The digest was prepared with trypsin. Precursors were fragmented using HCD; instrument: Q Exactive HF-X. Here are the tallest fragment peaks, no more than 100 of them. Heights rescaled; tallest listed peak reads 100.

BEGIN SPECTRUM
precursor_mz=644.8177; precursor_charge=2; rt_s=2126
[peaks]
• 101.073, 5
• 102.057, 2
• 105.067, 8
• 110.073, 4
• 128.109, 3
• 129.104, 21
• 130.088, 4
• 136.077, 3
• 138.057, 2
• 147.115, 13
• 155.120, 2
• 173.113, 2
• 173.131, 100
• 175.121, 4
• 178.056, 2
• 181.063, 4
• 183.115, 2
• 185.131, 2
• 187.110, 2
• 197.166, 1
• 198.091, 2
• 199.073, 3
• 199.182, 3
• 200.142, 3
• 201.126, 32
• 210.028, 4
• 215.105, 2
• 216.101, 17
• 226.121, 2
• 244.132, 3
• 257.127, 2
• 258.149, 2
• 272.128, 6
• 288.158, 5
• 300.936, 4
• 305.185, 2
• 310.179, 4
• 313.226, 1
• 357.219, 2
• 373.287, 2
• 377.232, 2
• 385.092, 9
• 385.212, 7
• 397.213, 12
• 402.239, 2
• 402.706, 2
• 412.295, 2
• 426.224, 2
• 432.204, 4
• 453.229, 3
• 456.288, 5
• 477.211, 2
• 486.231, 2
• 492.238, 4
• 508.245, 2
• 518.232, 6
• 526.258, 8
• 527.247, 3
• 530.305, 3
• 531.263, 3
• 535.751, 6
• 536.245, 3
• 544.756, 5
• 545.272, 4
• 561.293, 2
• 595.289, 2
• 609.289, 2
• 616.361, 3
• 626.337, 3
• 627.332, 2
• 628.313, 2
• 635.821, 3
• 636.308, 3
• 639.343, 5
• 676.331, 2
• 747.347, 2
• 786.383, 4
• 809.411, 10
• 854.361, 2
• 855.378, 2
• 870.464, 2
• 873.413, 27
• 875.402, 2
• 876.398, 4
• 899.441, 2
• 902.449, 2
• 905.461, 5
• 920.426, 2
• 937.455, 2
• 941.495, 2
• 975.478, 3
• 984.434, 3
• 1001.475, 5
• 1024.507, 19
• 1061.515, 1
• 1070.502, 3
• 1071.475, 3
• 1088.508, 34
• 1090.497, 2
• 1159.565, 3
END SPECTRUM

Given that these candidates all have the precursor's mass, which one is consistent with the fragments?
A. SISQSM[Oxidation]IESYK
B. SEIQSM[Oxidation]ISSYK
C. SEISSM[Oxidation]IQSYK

The answer is SISQSM[Oxidation]IESYK, option A. The counts of b and y ions that match are 12 for A, 3 for B and 3 for C.

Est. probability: 99%
Peak assignments:
m/z 101.073: imm(Q)
m/z 102.057: imm(E)
m/z 129.104: y1-H2O
m/z 130.088: y1-NH3
m/z 136.077: imm(Y)
m/z 147.115: y1
m/z 173.131: a2
m/z 183.115: b2-H2O
m/z 198.091: int(SQ-H2O)
m/z 201.126: b2
m/z 216.101: int(SQ)
m/z 288.158: b3
m/z 310.179: y2
m/z 397.213: y3
m/z 477.211: int(SM[Oxidation]IE)
m/z 486.231: b5-NH3
m/z 492.238: y8-H2O^2
m/z 508.245: y4-H2O
m/z 526.258: y4
m/z 535.751: y9-H2O^2
m/z 536.245: y9-NH3^2
m/z 544.756: y9^2
m/z 636.308: precursor-NH3^2
m/z 639.343: y5
m/z 786.383: y6
m/z 809.411: y7-CH4SO
m/z 873.413: y7
m/z 1001.475: y8
m/z 1024.507: y9-CH4SO
m/z 1070.502: y9-H2O
m/z 1071.475: y9-NH3
m/z 1088.508: y9